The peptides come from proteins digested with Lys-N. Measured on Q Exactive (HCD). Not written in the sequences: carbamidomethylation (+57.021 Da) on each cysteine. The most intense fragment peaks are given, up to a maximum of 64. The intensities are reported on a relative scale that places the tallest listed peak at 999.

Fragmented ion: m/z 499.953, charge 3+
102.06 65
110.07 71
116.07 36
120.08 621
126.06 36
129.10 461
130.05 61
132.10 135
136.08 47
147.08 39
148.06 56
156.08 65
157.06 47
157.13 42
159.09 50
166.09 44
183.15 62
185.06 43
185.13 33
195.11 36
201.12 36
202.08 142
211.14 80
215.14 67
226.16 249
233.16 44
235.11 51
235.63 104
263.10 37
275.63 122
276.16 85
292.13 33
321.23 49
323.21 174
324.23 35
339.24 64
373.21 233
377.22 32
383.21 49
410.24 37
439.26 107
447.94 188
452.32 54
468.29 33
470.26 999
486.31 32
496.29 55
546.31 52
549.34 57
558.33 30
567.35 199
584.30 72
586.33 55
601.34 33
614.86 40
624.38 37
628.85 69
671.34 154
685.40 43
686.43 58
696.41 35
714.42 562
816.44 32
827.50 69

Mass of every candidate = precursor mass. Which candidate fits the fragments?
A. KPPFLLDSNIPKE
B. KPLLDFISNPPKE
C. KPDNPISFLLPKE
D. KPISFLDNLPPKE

Answer: B
Matched ions (b and y): 5 for A, 13 for B, 4 for C and 8 for D.

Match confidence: highly likely
Peak assignments: {"y1": 148.06, "y2": 276.16, "y3": 373.21, "y4": 470.26, "y4 2+": 235.63, "y5": 584.30, "y6": 671.34, "b2": 226.16, "b3": 339.24, "b4": 452.32, "b5": 567.35, "b6": 714.42, "b7": 827.50, "y1-H2O": 130.05, "b3-H2O": 321.23, "b5-H2O": 549.34, "b6-H2O": 696.41, "a6": 686.43, "internal-PL-CO": 183.15, "internal-PP": 195.11, "internal-IS": 201.12, "internal-SN": 202.08, "internal-PL": 211.14, "internal-DF-CO": 235.11, "internal-DF": 263.10, "internal-PPK": 323.21, "internal-PLL": 324.23, "internal-PLLD": 439.26, "internal-PLLDF": 586.33, "immonium E": 102.06, "immonium F": 120.08}